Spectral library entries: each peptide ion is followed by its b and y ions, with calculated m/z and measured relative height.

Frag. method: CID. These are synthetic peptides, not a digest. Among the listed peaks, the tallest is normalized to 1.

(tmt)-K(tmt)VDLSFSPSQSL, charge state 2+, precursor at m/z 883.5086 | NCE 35
1235.740|0.53 b(7)
1148.708|0.26 b(6)
1080.521|0.02 y(10)
1001.640|0.17 b(5)
965.494|0.15 y(9)
914.608|0.15 b(4)
852.410|0.30 y(8)
817.961|0.17 b(11)^2+
801.523|1.00 b(3)
710.416|0.42 b(9)^2+
686.497|0.15 b(2)
666.900|0.06 b(8)^2+
618.309|0.81 y(6)
587.428|0.21 b(1)
574.858|0.19 b(6)^2+
531.277|0.58 y(5)
434.225|0.04 y(4)
347.193|0.04 y(3)

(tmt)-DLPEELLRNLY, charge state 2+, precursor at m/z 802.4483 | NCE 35
1259.699|0.60 y(10)
1195.688|0.01 b(8)
1146.615|1.00 y(9)
1049.563|0.05 y(8)
1039.587|0.16 b(7)
926.503|0.31 b(6)
920.520|0.27 y(7)
813.419|0.35 b(5)
791.477|0.21 y(6)
711.911|0.42 b(10)^2+
684.377|0.25 b(4)
678.393|0.07 y(5)
655.369|0.40 b(9)^2+
598.348|0.33 b(8)^2+
565.309|0.08 y(4)
555.334|0.03 b(3)
458.281|0.32 b(2)
345.197|0.59 b(1)

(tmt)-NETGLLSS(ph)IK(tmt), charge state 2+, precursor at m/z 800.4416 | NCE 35
1256.670|0.06 y(9)
1224.607|0.10 b(9)
1127.627|0.23 y(8)
1111.523|0.07 b(8)
1026.580|0.07 y(7)
969.558|0.07 y(6)
944.525|0.17 b(7)
857.493|0.26 b(6)
856.474|0.07 y(5)
744.409|1.00 b(5)
743.390|0.47 y(4)
656.358|0.09 y(3)
631.325|0.07 b(4)
628.839|0.14 y(9)^2+
574.303|0.16 b(3)
564.317|0.02 y(8)^2+
513.794|0.08 y(7)^2+
489.360|0.55 y(2)
485.283|0.04 y(6)^2+
473.256|0.41 b(2)
428.741|0.05 y(5)^2+
376.276|0.62 y(1)
344.213|0.07 b(1)

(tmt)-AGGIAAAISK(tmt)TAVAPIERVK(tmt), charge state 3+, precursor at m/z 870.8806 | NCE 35
1757.105|0.06 y(12)
1641.010|0.04 b(14)
1569.973|0.04 b(13)
1399.867|0.03 b(11)
1312.815|0.25 y(10)
1298.820|0.03 b(10)
1211.767|0.25 y(9)
1155.717|0.58 y(19)^2+
1140.730|0.35 y(8)
1127.207|0.19 y(18)^2+
1118.183|0.10 b(19)^2+
1098.696|0.12 y(17)^2+
1068.649|0.22 b(18)^2+
1041.662|1.00 y(7)
1006.635|0.39 y(15)^2+
990.598|0.13 b(17)^2+
970.625|0.91 y(6)
941.562|0.13 b(9)
935.598|0.23 y(13)^2+
926.077|0.07 b(16)^2+
879.056|0.13 y(12)^2+
873.572|0.03 y(5)
854.530|0.23 b(8)
835.540|0.25 y(11)^2+
821.009|0.75 b(14)^2+
785.490|0.65 b(13)^2+
760.488|0.06 y(4)
741.446|0.33 b(7)
735.956|0.93 b(12)^2+
700.437|0.49 b(11)^2+
670.409|0.26 b(6)
656.911|0.04 y(10)^2+
649.913|0.20 b(10)^2+
631.445|0.25 y(3)
606.387|0.01 y(9)^2+
599.371|0.28 b(5)
570.869|0.04 y(8)^2+
528.334|0.23 b(4)
521.335|0.04 y(7)^2+
485.816|0.06 y(6)^2+
475.344|0.07 y(2)
415.250|0.16 b(3)
376.276|0.23 y(1)
358.229|0.04 b(2)
316.226|0.06 y(3)^2+
301.207|0.07 b(1)

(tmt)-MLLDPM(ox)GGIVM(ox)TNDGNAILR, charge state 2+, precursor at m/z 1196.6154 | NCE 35
1805.852|0.03 y(17)
1749.842|0.08 b(14)
1690.825|0.38 y(16)
1272.689|0.03 b(10)
1219.610|0.03 y(11)
1173.621|0.05 b(9)
1120.542|0.05 y(10)
973.506|0.03 y(9)
872.458|0.03 y(8)
702.406|1.00 b(4)
643.389|0.23 y(6)
587.379|0.10 b(3)
474.295|0.08 b(2)
361.211|0.03 b(1)

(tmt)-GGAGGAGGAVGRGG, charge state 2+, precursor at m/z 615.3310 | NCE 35
943.470|0.13 y(13)
941.500|0.11 b(11)
886.449|0.07 y(12)
884.479|0.33 b(10)
815.412|0.28 y(11)
785.410|0.67 b(9)
758.390|0.18 y(10)
714.373|0.24 b(8)
701.369|0.15 y(9)
657.352|0.13 b(7)
630.332|0.11 y(8)
600.330|0.30 b(6)
577.815|0.50 b(13)^2+
573.310|0.19 y(7)
549.304|1.00 b(12)^2+
529.293|0.26 b(5)
516.289|0.21 y(6)
472.272|0.19 b(4)
445.252|0.12 y(5)
415.250|0.16 b(3)
379.699|0.03 y(10)^2+
351.188|0.02 y(9)^2+
346.183|0.10 y(4)
344.213|0.09 b(2)
315.670|0.03 y(8)^2+
287.192|0.09 b(1)

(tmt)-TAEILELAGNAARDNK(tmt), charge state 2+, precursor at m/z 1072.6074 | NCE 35
1813.997|0.11 y(15)
1768.939|0.13 b(15)
1742.960|0.04 y(14)
1654.896|0.52 b(14)
1613.917|0.15 y(13)
1539.869|0.13 b(13)
1500.833|0.28 y(12)
1387.749|0.28 y(11)
1383.768|0.04 b(12)
1312.731|0.13 b(11)
1258.707|0.46 y(10)
1241.694|0.15 b(10)
1145.622|0.41 y(9)
1127.651|0.09 b(9)
1074.585|0.02 y(8)
1017.564|0.17 y(7)
999.592|0.57 b(7)
907.502|0.11 y(15)^2+
903.521|0.17 y(6)
886.508|1.00 b(6)
884.973|0.26 b(15)^2+
871.984|0.11 y(14)^2+
832.484|0.15 y(5)
827.952|0.41 b(14)^2+
807.462|0.20 y(13)^2+
770.438|0.11 b(13)^2+
761.447|0.15 y(4)
757.466|0.37 b(5)
750.920|0.04 y(12)^2+
644.382|0.37 b(4)
629.857|0.11 y(10)^2+
605.346|0.11 y(3)
531.298|0.54 b(3)
490.319|0.39 y(2)
402.255|0.09 b(2)
376.276|0.28 y(1)
331.218|0.07 b(1)

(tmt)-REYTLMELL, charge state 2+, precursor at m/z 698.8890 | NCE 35
1152.592|0.10 b(7)
1023.549|0.05 b(6)
892.509|0.03 b(5)
779.425|0.01 b(4)
678.377|0.02 b(3)
633.342|0.57 b(8)^2+
618.353|0.02 y(5)
576.800|1.00 b(7)^2+
515.314|0.02 b(2)
512.278|0.11 b(6)^2+
505.269|0.02 y(4)
446.758|0.05 b(5)^2+
386.271|0.02 b(1)
374.229|0.01 y(3)
245.186|0.02 y(2)

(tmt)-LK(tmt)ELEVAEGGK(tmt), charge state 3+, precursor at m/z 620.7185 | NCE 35
1071.681|0.02 b(5)
1031.593|0.03 y(8)
942.639|0.02 b(4)
918.509|0.03 y(7)
829.555|0.02 b(3)
789.467|0.10 y(6)
759.451|0.01 y(10)^2+
742.940|0.02 b(10)^2+
714.429|0.15 b(9)^2+
700.512|0.01 b(2)
690.398|0.31 y(5)
685.918|0.51 b(8)^2+
585.879|0.87 b(6)^2+
536.344|1.00 b(5)^2+
490.319|0.40 y(3)
471.823|0.11 b(4)^2+
433.297|0.12 y(2)
415.281|0.15 b(3)^2+
376.276|0.05 y(1)
350.760|0.02 b(2)^2+
345.703|0.01 y(5)^2+

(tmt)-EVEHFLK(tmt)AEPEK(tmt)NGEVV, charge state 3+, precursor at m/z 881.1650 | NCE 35
1541.873|0.03 b(9)
1412.830|0.02 b(8)
1341.793|0.01 b(7)
1300.695|0.08 y(10)
1229.657|0.07 y(9)
1213.170|0.01 b(15)^2+
1148.649|0.02 b(14)^2+
1142.141|0.12 y(16)^2+
1100.615|0.51 y(8)
1092.607|0.07 y(15)^2+
1063.117|0.02 b(12)^2+
1028.086|0.08 y(14)^2+
1003.562|0.02 y(7)
984.535|0.10 b(6)
959.556|0.10 y(13)^2+
886.022|0.02 y(12)^2+
884.488|0.06 b(11)^2+
874.520|0.02 y(6)
871.451|0.06 b(5)
829.480|0.19 y(11)^2+
819.966|0.03 b(10)^2+
771.440|1.00 b(9)^2+
724.383|0.10 b(4)
706.919|0.25 b(8)^2+
671.400|0.33 b(7)^2+
587.324|0.14 b(3)
458.281|0.05 b(2)
359.213|0.07 b(1)

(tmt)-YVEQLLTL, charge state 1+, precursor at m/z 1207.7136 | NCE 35
1076.619|0.63 b(7)
975.571|1.00 b(6)
862.487|0.81 b(5)
749.403|0.43 b(4)
621.345|0.18 b(3)
492.302|0.07 b(2)
393.234|0.05 b(1)

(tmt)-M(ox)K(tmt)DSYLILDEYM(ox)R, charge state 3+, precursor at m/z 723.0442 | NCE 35
1318.635|0.40 y(10)
955.455|0.20 y(7)
842.371|0.80 y(6)
777.436|1.00 b(9)^2+
663.381|0.80 b(7)^2+
614.260|0.80 y(4)
606.839|0.80 b(6)^2+
550.297|0.60 b(5)^2+
425.249|0.80 b(3)^2+

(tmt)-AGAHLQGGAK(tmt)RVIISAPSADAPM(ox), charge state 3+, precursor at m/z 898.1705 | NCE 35
1215.703|1.00 b(21)^2+
1180.184|0.70 b(20)^2+
1122.671|0.04 b(19)^2+
1087.152|0.03 b(18)^2+
995.110|0.25 b(16)^2+
959.591|0.07 b(15)^2+
916.075|0.12 b(14)^2+
859.533|0.10 b(13)^2+
802.991|0.04 b(12)^2+
753.457|0.01 b(11)^2+
704.292|0.04 y(7)
334.143|0.01 y(3)
263.106|0.04 y(2)